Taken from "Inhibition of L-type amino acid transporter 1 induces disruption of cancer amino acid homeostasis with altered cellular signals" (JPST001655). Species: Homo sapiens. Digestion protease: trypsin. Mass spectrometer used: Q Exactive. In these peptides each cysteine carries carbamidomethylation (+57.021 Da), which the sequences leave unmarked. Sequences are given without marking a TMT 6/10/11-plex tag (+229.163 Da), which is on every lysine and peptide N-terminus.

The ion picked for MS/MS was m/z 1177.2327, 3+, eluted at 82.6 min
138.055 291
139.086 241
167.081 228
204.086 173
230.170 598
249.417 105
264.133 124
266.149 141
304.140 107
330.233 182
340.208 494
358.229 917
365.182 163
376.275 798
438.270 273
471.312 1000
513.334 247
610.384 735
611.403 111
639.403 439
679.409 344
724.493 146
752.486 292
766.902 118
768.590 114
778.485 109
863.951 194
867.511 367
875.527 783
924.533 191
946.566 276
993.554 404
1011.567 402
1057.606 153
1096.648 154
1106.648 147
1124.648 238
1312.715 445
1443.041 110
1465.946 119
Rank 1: QLPALDGSLMGPES[Phospho]PPAQEEEAPVS[Phospho]PHK
ID confidence: 0.99
Mods: phosphorylation on S14 and phosphorylation on S25
Theoretical neutral mass: 3528.6655 Da
Error: +3.1 ppm
Explained intensity: 84%
Bond coverage: 12 of 27
Source protein: Protein KRI1 homolog (KRI1, Q8N9T8)
Residues: 615-642
Precursor neutral mass: 3528.676 Da
Residues the ladder does not order: P3-A4, M10-G11, P12-S25
Peak identities:
m/z 471.312: b2
m/z 358.229: b1
m/z 376.275: y1
m/z 875.527: y6-H3PO4
m/z 610.384: y3
m/z 230.170: whole tag
m/z 340.208: y4-H3PO4 2+
m/z 1312.715: b11
m/z 639.403: b4
m/z 993.554: b8-H2O
m/z 1011.567: b8
m/z 867.511: b6
m/z 679.409: y4-H3PO4
m/z 752.486: b5
m/z 946.566: y7-H3PO4
m/z 438.270: y6-H3PO4 2+
m/z 513.334: y2
m/z 1124.648: b9
m/z 863.951: y14-H3PO4 2+
m/z 924.533: b7
m/z 330.233: a1
m/z 1096.648: a9
m/z 1106.648: b9-H2O
m/z 724.493: a5
m/z 266.149: internal PPA
m/z 766.902: y12-H3PO4 2+
m/z 611.403: a4